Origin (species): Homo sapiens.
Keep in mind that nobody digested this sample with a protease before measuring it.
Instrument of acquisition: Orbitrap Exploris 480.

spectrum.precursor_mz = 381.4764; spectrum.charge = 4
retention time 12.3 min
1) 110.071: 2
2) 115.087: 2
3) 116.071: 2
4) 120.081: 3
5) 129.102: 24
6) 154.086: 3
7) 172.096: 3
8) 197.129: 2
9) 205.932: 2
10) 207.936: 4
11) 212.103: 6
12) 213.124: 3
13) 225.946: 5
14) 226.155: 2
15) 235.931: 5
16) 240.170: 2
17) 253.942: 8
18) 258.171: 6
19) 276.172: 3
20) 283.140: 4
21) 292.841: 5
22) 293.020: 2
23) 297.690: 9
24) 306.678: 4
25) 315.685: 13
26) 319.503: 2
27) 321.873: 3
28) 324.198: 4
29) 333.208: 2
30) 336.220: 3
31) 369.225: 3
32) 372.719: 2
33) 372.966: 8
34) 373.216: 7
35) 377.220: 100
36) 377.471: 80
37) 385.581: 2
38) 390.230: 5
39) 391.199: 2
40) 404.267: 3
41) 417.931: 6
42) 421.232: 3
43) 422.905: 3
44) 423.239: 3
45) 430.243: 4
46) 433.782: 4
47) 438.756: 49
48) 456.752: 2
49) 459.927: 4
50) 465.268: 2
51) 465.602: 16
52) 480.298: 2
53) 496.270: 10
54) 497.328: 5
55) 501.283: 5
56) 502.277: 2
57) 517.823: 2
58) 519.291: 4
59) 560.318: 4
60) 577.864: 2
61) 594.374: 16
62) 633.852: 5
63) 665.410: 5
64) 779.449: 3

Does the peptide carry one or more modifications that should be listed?
None to report.

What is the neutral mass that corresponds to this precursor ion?
1521.876 Da, found by subtracting 1.00728 from the m/z and multiplying the difference by 4.

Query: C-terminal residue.
P (proline).

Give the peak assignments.
116.07: y1 +P, 213.12: y2 +P, 369.23: y3 +R, 594.37: y5 +PK, 297.69: y5 2+, 665.41: y6 +A, 333.21: y6 2+, 779.45: y7 +N, 390.23: y7 2+, 438.76: y8 2+ +P, 292.84: y8 3+, 496.27: y9 2+ +D, 560.32: y10 2+ +K, 633.85: y11 2+ +F, 422.91: y11 3+, 465.60: y12 3+ +K, 129.10: b2 2+ +KK, 404.27: b3 +F, 324.20: b5 2+ +KD, 465.27: b8 2+ +PNA, 480.30: y4-NH3, 430.24: y8-NH3 2+, 240.17: b2-NH3, 258.17: b4-NH3 2+, 315.69: b5-NH3 2+, 421.23: b7-NH3 2+, 456.75: b8-NH3 2+, 377.22: prec-NH3 4+, 212.10: int. PN, 226.16: int. PK, 276.17: int. KF, 283.14: int. PNA, 391.20: int. FKD, 519.29: int. KFKD, 120.08: imm. F, 377.47: prec-NH3 4+ isotope, 423.24: y11 3+ isotope

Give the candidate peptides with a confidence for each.
KKFKDPNAPKRPP - 99%

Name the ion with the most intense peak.
m/z 377.220: prec-NH3 4+, the whole peptide after loss of ammonia.